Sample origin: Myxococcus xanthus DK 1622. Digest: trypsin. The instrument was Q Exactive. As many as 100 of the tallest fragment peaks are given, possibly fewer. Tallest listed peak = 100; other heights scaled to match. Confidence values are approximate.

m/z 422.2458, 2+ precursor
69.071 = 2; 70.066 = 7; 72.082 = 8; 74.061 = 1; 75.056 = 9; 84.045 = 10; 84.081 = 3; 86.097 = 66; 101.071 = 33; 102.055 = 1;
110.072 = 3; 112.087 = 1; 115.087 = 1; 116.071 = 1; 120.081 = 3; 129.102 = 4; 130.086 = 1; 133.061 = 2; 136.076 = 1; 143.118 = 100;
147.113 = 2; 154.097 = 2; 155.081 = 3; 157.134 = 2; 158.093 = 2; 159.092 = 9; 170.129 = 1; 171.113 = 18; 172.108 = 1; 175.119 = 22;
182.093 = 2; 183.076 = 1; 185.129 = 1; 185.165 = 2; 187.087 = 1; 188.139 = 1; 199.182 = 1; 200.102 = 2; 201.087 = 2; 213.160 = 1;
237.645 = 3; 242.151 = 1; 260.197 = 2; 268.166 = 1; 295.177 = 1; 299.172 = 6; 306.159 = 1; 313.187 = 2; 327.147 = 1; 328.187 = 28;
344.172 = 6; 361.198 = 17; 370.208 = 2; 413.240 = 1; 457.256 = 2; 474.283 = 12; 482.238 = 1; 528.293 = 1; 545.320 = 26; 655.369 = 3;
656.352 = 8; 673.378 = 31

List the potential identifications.
GIQALWR (99%)

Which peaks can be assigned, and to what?
143.12 -> a2 | 86.10 -> immonium L/I | 101.07 -> immonium Q | 673.38 -> y5 | 545.32 -> y4 | 175.12 -> y1 | 171.11 -> b2 | 361.20 -> y2 | 474.28 -> y3 | 84.05 -> immonium Q-NH3 | 159.09 -> immonium W | 656.35 -> y5-NH3 | 344.17 -> y2-NH3 | 299.17 -> b3 | 200.10 -> int QA | 157.13 -> int AL-CO | 158.09 -> y1-NH3 | 313.19 -> int IQA | 370.21 -> b4 | 457.26 -> y3-NH3 | 172.11 -> int QA-CO | 413.24 -> precursor-H2O++ | 112.09 -> immonium R-NH3 | 185.13 -> int AL | 528.29 -> y4-NH3 | 242.15 -> int IQ

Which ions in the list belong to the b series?
b2, b3 and b4.

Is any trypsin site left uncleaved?
No missed sites.